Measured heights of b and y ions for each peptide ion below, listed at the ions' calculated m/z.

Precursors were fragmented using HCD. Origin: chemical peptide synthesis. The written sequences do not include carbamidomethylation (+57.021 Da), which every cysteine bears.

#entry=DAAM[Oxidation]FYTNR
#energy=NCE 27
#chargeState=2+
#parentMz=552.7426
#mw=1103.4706
- 918.414 ... 18% = y7+
- 847.377 ... 37% = y6+
- 816.323 ... 1% = b7+
- 715.276 ... 2% = b6+
- 700.341 ... 100% = y5+
- 553.273 ... 51% = y4+
- 552.212 ... 5% = b5+
- 495.229 ... 3% = y8++
- 459.711 ... 19% = y7++
- 424.192 ... 18% = y6++
- 405.144 ... 22% = b4+
- 390.210 ... 26% = y3+
- 289.162 ... 6% = y2+
- 258.108 ... 33% = b3+
- 187.071 ... 34% = b2+

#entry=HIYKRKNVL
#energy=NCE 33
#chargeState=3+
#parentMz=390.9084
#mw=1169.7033
- 920.568 ... 15% = y7+
- 757.504 ... 12% = y6+
- 520.312 ... 25% = b8++
- 517.329 ... 19% = y8++
- 470.777 ... 37% = b7++
- 460.787 ... 18% = y7++
- 413.756 ... 21% = b6++
- 251.150 ... 100% = b2+
- 132.102 ... 79% = y1+

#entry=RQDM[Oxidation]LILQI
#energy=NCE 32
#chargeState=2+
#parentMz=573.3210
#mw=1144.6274
- 1014.540 ... 15% = b8+
- 886.482 ... 60% = b7+
- 773.397 ... 100% = b6+
- 660.313 ... 77% = b5+
- 547.229 ... 28% = b4+
- 443.744 ... 3% = b7++
- 400.194 ... 8% = b3+
- 387.202 ... 10% = b6++
- 373.245 ... 5% = y3+
- 330.660 ... 8% = b5++
- 274.118 ... 11% = b4++
- 260.160 ... 16% = y2+
- 132.102 ... 8% = y1+

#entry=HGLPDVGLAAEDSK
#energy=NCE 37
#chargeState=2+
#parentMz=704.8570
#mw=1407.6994
- 1271.648 ... 4% = y13+
- 1262.601 ... 1% = b13+
- 1214.626 ... 2% = y12+
- 1175.569 ... 3% = b12+
- 1101.542 ... 26% = y11+
- 1060.542 ... 1% = b11+
- 1004.490 ... 4% = y10+
- 931.500 ... 3% = b10+
- 889.463 ... 10% = y9+
- 860.462 ... 5% = b9+
- 790.394 ... 14% = y8+
- 789.425 ... 6% = b8+
- 733.373 ... 4% = y7+
- 676.341 ... 12% = b7+
- 620.289 ... 18% = y6+
- 619.320 ... 4% = b6+
- 551.275 ... 2% = y11++
- 549.251 ... 18% = y5+
- 520.251 ... 6% = b5+
- 478.214 ... 9% = y4+
- 430.735 ... 2% = b9++
- 395.216 ... 3% = b8++
- 349.172 ... 14% = y3+
- 338.674 ... 2% = b7++
- 308.172 ... 47% = b3+
- 234.145 ... 33% = y2+
- 195.088 ... 100% = b2+
- 147.113 ... 10% = y1+

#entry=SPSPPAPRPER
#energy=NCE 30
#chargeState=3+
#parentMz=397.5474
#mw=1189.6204
- 822.458 ... 2% = y7+
- 654.368 ... 1% = y5+
- 552.301 ... 11% = y10++
- 508.762 ... 6% = b10++
- 503.775 ... 100% = y9++
- 460.259 ... 83% = y8++
- 411.733 ... 42% = y7++
- 401.214 ... 1% = y3+
- 363.206 ... 2% = y6++
- 327.688 ... 1% = y5++
- 272.124 ... 4% = b3+
- 185.092 ... 24% = b2+
- 175.119 ... 6% = y1+

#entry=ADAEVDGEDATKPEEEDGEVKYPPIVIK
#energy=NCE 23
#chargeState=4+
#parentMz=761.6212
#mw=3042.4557
- 1392.640 ... 1% = b26++
- 1329.163 ... 1% = y24++
- 1222.116 ... 1% = y22++
- 1129.083 ... 2% = y20++
- 1074.422 ... 1% = b11+
- 1071.570 ... 2% = y19++
- 1056.682 ... 1% = y9+
- 1036.052 ... 3% = y18++
- 991.480 ... 8% = y27+++
- 985.528 ... 2% = y17++
- 957.613 ... 3% = y8+
- 953.138 ... 38% = y26+++
- 929.459 ... 33% = y25+++
- 921.480 ... 16% = y16++
- 901.366 ... 1% = b17++
- 886.445 ... 100% = y24+++
- 872.954 ... 1% = y15++
- 853.422 ... 100% = y23+++
- 829.518 ... 8% = y7+
- 815.079 ... 31% = y22+++
- 808.432 ... 1% = y14++
- 796.072 ... 3% = y21+++
- 787.310 ... 1% = b8+
- 753.058 ... 6% = y20+++
- 743.911 ... 1% = y13++
- 714.716 ... 3% = y19+++
- 691.037 ... 1% = y18+++
- 679.390 ... 2% = y12++
- 666.455 ... 7% = y6+
- 657.354 ... 1% = y17+++
- 621.876 ... 10% = y11++
- 614.656 ... 3% = y16+++
- 601.246 ... 4% = b6+
- 569.402 ... 1% = y5+
- 528.844 ... 4% = y9++
- 486.219 ... 11% = b5+
- 479.310 ... 2% = y8++
- 387.151 ... 29% = b4+
- 359.265 ... 1% = y3+
- 333.731 ... 1% = y6++
- 260.197 ... 5% = y2+
- 258.108 ... 24% = b3+
- 187.071 ... 34% = b2+
- 147.113 ... 4% = y1+

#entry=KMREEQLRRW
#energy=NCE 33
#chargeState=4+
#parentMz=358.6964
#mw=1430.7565
- 508.767 ... 7% = y7++
- 444.246 ... 3% = y6++
- 435.228 ... 100% = y9+++
- 391.548 ... 6% = y8+++
- 379.725 ... 4% = y5++
- 361.198 ... 4% = y2+
- 357.862 ... 1% = b8+++
- 315.695 ... 1% = y4++
- 205.097 ... 7% = y1+

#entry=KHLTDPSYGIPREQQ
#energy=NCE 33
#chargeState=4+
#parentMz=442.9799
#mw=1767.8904
- 999.489 ... 11% = b9+
- 827.437 ... 2% = y7+
- 779.405 ... 15% = b7+
- 692.373 ... 1% = b6+
- 657.331 ... 100% = y5+
- 595.320 ... 18% = b5+
- 560.279 ... 6% = y4+
- 500.248 ... 35% = b9++
- 480.293 ... 3% = b4+
- 471.738 ... 9% = b8++
- 414.222 ... 2% = y7++
- 390.206 ... 21% = b7++
- 379.245 ... 6% = b3+
- 346.690 ... 6% = b6++
- 329.169 ... 25% = y5++
- 298.164 ... 8% = b5++
- 275.135 ... 1% = y2+
- 266.161 ... 6% = b2+
- 240.650 ... 1% = b4++
- 199.111 ... 3% = b5+++
- 147.076 ... 41% = y1+
- 127.087 ... 1% = b3+++

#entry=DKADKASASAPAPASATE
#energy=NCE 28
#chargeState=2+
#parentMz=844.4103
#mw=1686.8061
- 1444.691 ... 3% = y16+
- 1439.713 ... 6% = b16+
- 1373.654 ... 2% = y15+
- 1368.675 ... 3% = b15+
- 1281.643 ... 9% = b14+
- 1258.627 ... 2% = y14+
- 1210.606 ... 1% = b13+
- 1130.532 ... 1% = y13+
- 1113.553 ... 60% = b12+
- 1059.495 ... 2% = y12+
- 1042.516 ... 4% = b11+
- 972.463 ... 2% = y11+
- 945.464 ... 50% = b10+
- 901.426 ... 6% = y10+
- 874.427 ... 14% = b9+
- 814.394 ... 14% = y9+
- 787.394 ... 15% = b8+
- 786.897 ... 3% = y17++
- 770.884 ... 23% = b17++
- 743.357 ... 51% = y8+
- 720.360 ... 26% = b16++
- 716.357 ... 8% = b7+
- 687.331 ... 1% = y15++
- 684.841 ... 17% = b15++
- 646.304 ... 5% = y7+
- 641.325 ... 16% = b14++
- 629.325 ... 10% = b6+
- 605.807 ... 7% = b13++
- 575.267 ... 100% = y6+
- 558.288 ... 9% = b5+
- 521.762 ... 3% = b11++
- 473.235 ... 2% = b10++
- 430.193 ... 9% = b4+
- 407.177 ... 8% = y4+
- 320.145 ... 4% = y3+
- 315.166 ... 4% = b3+
- 249.108 ... 33% = y2+
- 244.129 ... 6% = b2+
- 148.060 ... 5% = y1+

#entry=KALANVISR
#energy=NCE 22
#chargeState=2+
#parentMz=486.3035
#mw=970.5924
- 843.505 ... 100% = y8+
- 797.488 ... 4% = b8+
- 772.468 ... 78% = y7+
- 710.456 ... 5% = b7+
- 659.383 ... 43% = y6+
- 597.372 ... 6% = b6+
- 588.346 ... 32% = y5+
- 498.303 ... 1% = b5+
- 474.303 ... 10% = y4+
- 422.256 ... 3% = y8++
- 386.737 ... 5% = y7++
- 384.261 ... 14% = b4+
- 375.235 ... 16% = y3+
- 313.223 ... 17% = b3+
- 262.151 ... 10% = y2+
- 200.139 ... 30% = b2+
- 175.119 ... 8% = y1+

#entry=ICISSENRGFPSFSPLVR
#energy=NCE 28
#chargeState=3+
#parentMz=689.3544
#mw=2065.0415
- 1164.547 ... 5% = b10+
- 1106.599 ... 1% = y10+
- 1017.478 ... 1% = b9+
- 976.986 ... 27% = y17++
- 902.509 ... 15% = y8+
- 896.971 ... 100% = y16++
- 840.429 ... 80% = y15++
- 805.457 ... 5% = y7+
- 796.913 ... 14% = y14++
- 753.397 ... 3% = y13++
- 718.425 ... 4% = y6+
- 688.875 ... 6% = y12++
- 582.777 ... 1% = b10++
- 571.356 ... 3% = y5+
- 509.243 ... 1% = b9++
- 484.324 ... 3% = y4+
- 474.238 ... 1% = b4+
- 451.758 ... 8% = y8++
- 387.206 ... 3% = b3+
- 274.122 ... 38% = b2+
- 242.666 ... 1% = y4++
- 175.119 ... 3% = y1+

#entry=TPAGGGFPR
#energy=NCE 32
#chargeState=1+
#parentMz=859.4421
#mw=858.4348
- 758.394 ... 58% = y8+
- 588.278 ... 100% = b7+
- 441.209 ... 40% = b6+
- 272.172 ... 42% = y2+
- 175.119 ... 53% = y1+